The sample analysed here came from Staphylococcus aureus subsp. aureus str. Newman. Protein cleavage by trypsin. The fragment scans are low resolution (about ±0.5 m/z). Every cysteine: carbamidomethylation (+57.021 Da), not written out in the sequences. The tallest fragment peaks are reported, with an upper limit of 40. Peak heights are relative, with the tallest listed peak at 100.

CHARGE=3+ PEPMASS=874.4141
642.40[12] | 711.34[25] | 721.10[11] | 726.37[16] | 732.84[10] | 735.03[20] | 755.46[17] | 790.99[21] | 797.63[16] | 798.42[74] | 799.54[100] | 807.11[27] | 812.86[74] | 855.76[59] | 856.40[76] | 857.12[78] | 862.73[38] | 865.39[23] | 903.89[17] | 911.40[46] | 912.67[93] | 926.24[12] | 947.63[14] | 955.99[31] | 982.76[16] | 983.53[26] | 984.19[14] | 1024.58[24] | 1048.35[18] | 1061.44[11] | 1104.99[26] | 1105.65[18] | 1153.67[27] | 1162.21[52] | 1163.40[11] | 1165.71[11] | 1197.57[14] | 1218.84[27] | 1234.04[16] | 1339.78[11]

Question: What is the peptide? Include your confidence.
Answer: NNGGGHFNHSLFWEILSPNSEEK[Label:13C(6)15N(2)]
Chance of being right: 0.99
Alternatives: none

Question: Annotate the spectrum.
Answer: 711.34 y6, 798.42 y7, 911.40 y8, 1024.58 y9, 1153.67 y10, 1339.78 y11, 1197.57 y21^2, 799.54 b14^2, 855.76 b15^2, 955.99 b17^2, 1061.44 b19^2, 1104.99 b20^2, 1234.04 b22^2, 735.03 b13^2 or y12-H2O^2, 912.67 y15^2 or b16^2

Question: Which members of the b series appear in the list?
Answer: b14, b15, b17, b19, b20 and b22.